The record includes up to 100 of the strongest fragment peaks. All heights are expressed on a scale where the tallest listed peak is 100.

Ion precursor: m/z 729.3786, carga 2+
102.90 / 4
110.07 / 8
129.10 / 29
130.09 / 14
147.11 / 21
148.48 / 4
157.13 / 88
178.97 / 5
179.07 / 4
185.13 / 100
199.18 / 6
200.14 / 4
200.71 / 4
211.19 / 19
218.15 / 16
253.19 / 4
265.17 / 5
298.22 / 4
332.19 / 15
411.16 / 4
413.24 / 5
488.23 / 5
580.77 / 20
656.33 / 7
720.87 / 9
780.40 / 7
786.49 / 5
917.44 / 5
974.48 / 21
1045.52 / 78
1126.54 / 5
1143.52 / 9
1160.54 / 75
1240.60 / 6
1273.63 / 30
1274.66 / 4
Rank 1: ALIN[Deamidated]AGHRYENAK [very high]
Formula: C63H100N20O20
Calculated monoisotopic mass: 1456.7423 Da
Precursor mass error: +0.3 ppm
Matched intensity: 87%
Bond coverage: 8 of 12
Source protein: Dihydrolipoyl dehydrogenase (pdhD, P21880)
Neutral mass: 1456.743 Da
Residues the ladder does not order: A1-L2, G6-H7, R8-E10
Fragment assignments:
* 110.07 = Imm-H
* 129.10 = y1-H2O
* 130.09 = y1-NH3
* 147.11 = y1
* 157.13 = a2
* 185.13 = b2
* 200.14 = y2-H2O
* 218.15 = y2
* 298.22 = b3
* 332.19 = y3
* 413.24 = b4
* 580.77 = y10++
* 656.33 = b12++
* 720.87 = precursor-NH3++
* 780.40 = y6
* 974.48 = y8
* 1045.52 = y9
* 1143.52 = y10-NH3
* 1160.54 = y10
* 1240.60 = b11
* 1273.63 = y11

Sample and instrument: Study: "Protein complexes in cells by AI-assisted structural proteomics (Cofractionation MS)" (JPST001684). The sample comes from Bacillus subtilis subsp. subtilis str. 168. Experimental condition: strain: 168. The digestion used trypsin. The data come from Q Exactive.